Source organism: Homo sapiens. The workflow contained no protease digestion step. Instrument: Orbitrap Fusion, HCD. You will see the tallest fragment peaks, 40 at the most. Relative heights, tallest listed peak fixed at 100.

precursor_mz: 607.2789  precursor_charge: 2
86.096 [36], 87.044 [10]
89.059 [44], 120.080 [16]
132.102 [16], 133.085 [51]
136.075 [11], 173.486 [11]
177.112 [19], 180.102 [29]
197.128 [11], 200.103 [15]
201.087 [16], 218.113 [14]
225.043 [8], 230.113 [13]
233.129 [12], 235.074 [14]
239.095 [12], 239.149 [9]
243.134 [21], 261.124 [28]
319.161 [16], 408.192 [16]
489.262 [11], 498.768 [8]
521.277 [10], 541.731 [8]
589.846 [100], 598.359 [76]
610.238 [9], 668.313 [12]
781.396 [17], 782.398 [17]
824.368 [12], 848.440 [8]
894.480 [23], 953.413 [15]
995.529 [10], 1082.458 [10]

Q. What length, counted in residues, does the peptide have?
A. It contains 10 residues.

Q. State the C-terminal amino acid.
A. L/I = leucine or isoleucine.

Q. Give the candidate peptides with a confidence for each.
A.
1. SM[Oxidation]MPFTLEEL, 0.95

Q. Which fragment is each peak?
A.
132.102 y1+
848.440 y7+
235.074 b2+
610.238 b5+
824.368 b7+
953.413 b8+
1082.458 b9+
243.134 y2-H2O+
86.096 imm. L/I
120.080 imm. F

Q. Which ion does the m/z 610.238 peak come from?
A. m/z 610.238 is assigned as b5+, that is, the first 5 residues (SMMPF), charge 1+.

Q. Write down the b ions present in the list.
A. b2, b5, b7, b8 and b9.

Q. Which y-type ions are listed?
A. y1 and y7.

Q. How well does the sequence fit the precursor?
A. We calculate m/z 607.2776, so the error is +2.1 ppm.